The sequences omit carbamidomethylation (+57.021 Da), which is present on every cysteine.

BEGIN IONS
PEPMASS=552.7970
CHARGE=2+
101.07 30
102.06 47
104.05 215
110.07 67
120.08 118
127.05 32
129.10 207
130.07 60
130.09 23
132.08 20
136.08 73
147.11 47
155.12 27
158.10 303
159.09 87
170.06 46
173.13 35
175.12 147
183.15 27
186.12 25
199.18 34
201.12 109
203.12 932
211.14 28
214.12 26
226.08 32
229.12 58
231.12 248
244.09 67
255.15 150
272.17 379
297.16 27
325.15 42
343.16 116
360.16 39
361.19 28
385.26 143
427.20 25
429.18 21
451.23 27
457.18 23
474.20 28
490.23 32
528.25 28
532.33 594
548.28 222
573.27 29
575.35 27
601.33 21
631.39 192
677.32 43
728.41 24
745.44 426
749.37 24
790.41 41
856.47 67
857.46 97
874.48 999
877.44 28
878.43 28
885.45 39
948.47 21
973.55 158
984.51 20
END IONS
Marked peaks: {"Imm-E": 102.06, "Imm-M": 104.05, "Imm-F": 120.08, "y1": 175.12, "internal-IP-CO": 183.15, "internal-NV-CO": 186.12, "internal-VE-CO": 201.12, "a2": 203.12, "internal-IP": 211.14, "internal-NV": 214.12, "internal-EN-H2O": 226.08, "internal-VE": 229.12, "b2": 231.12, "internal-EN": 244.09, "y2-NH3": 255.15, "y2": 272.17, "internal-VEN-H2O": 325.15, "internal-VEN": 343.16, "b3": 360.16, "internal-NVF": 361.19, "y3": 385.26, "b4-NH3": 457.18, "b4": 474.20, "internal-ENVF": 490.23, "y4": 532.33, "b5": 573.27, "y5": 631.39, "y6-NH3": 728.41, "y6": 745.44, "y7-H2O": 856.47, "y7": 874.48, "y8": 973.55}
Best hit: MVENVFIPR
Est. probability: 0.99
Modifications: none
Chemical formula: C50H81N13O13S
Theoretical neutral mass: 1103.5798 Da
Cleavages seen: 8 of 8
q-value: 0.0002
Protein match: H(+)-transporting two-sector ATPase (Tb04.5E12.370, Q580D6)
Precursor neutral mass: 1103.579 Da
Stretches of unproven order: none

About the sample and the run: The sample was sourced from Trypanosoma brucei. Experimental condition: material: cells; time: bloodstream form. The protease used was trypsin. The instrument used was Q Exactive. Note that fragments of known charge are reported as if singly charged.